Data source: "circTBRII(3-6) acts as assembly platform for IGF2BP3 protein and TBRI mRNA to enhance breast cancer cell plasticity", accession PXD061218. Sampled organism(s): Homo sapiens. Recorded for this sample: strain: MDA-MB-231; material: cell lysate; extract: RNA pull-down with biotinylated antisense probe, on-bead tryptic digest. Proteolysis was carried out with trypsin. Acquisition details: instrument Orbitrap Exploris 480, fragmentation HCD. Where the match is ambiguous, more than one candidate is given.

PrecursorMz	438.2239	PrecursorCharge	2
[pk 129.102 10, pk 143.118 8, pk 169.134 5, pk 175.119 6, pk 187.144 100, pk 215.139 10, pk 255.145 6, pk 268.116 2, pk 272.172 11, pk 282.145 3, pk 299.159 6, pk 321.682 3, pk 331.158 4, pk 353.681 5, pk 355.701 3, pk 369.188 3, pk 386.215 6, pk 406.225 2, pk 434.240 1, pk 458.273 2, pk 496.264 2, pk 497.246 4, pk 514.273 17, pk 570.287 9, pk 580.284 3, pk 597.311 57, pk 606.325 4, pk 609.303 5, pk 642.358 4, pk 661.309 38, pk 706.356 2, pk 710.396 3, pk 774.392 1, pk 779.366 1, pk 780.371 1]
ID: TIM(+15.99)QNPR
Probability correct: 0.99
Error: +0.2 ppm
Backbone bonds with an ion: 6 of 6
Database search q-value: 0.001
Source protein: Small ribosomal subunit protein uS13 (RPS18, P62269)
Position in protein: 69-75
Measured neutral mass: 874.433 Da
Order not fixed by the main ion series: none
Peak labels:
- 187.144: a2
- 597.311: y5-CH4SO
- 661.309: y5
- 514.273: y4
- 272.172: y2
- 215.139: b2
- 386.215: y3
- 175.119: y1
- 255.145: y2-NH3
- 299.159: y5-CH4SO++
- 497.246: y4-NH3
- 331.158: y5++
- 369.188: y3-NH3
- 710.396: y6-CH4SO
- 406.225: precursor-CH4SO++
- 496.264: y4-H2O
- 774.392: y6